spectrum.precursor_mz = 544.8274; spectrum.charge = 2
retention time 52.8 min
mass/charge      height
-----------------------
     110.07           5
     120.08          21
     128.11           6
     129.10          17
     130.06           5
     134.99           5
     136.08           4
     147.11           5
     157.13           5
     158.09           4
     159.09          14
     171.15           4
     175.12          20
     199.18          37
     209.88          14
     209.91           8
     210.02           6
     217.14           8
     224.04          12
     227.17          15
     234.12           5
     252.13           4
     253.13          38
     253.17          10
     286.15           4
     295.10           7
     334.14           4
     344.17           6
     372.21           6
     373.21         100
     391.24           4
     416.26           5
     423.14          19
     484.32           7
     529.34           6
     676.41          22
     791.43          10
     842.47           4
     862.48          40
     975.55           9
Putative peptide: LLADFLLQR, 99%
PTMs: none
Molecular formula: C51H85N13O13
Calculated monoisotopic mass: 1087.6390 Da
Mass error: +1.2 ppm
Backbone bonds with an ion: 7 of 8
Neutral mass: 1087.640 Da
Order not shown by the fragments: L7-Q8
Peak labels: 120.08 = imm F, 158.09 = y(1)-NH3, 175.12 = y(1), 199.18 = a(2), 227.17 = b(2), 286.15 = y(2)-NH3, 334.14 = internal ADF, 416.26 = y(3), 529.34 = y(4), 676.41 = y(5), 791.43 = y(6), 862.48 = y(7), 975.55 = y(8)

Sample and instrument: Cleaved with trypsin. These spectra were measured on Q Exactive HF.